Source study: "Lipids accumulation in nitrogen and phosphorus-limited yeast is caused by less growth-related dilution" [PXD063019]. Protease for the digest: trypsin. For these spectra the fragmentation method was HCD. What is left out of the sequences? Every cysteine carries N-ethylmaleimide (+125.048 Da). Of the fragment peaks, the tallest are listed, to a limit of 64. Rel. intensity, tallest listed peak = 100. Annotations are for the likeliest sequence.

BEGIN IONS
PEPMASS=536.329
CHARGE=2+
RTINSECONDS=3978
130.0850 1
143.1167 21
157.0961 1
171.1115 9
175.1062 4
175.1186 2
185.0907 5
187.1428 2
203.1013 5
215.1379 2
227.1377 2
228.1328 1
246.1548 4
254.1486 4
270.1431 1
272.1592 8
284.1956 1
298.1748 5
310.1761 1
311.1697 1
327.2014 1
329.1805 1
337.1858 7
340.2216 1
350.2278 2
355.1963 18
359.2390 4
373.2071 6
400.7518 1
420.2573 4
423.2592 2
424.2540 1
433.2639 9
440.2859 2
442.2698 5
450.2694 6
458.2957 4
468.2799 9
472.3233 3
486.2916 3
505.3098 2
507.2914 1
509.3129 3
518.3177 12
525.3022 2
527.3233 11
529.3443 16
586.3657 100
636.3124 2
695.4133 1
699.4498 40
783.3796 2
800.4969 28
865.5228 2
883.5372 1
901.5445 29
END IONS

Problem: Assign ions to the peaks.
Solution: 175.1186 -> y1, 246.1548 -> y2, 359.2390 -> y3, 472.3233 -> y4, 529.3443 -> y5, 586.3657 -> y6, 699.4498 -> y7, 350.2278 -> y7 2+, 800.4969 -> y8, 400.7518 -> y8 2+, 901.5445 -> y9, 171.1115 -> b2, 272.1592 -> b3, 373.2071 -> b4, 486.2916 -> b5, 883.5372 -> y9-H2O, 442.2698 -> y9-H2O 2+, 254.1486 -> b3-H2O, 355.1963 -> b4-H2O, 468.2799 -> b5-H2O, 525.3022 -> b6-H2O, 695.4133 -> b8-H2O, 143.1167 -> a2, 458.2957 -> a5, 527.3233 -> parent-H2O 2+, 175.1062 -> int. TT-CO, 185.0907 -> int. TT-H2O, 187.1428 -> int. IT-CO, 203.1013 -> int. TT, 215.1379 -> int. IT, 228.1328 -> int. LGG, 284.1956 -> int. GLI, 329.1805 -> int. TLGG

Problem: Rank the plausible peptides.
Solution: GITTLGGLIAR (almost certain)

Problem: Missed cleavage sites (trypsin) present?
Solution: No missed sites.

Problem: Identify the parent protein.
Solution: homocitrate synthase (AAT19DRAFT_14856, A0A2T0A909, Rhodotorula toruloides), residues 291 to 301 (not unique: other genes encoding it, 3).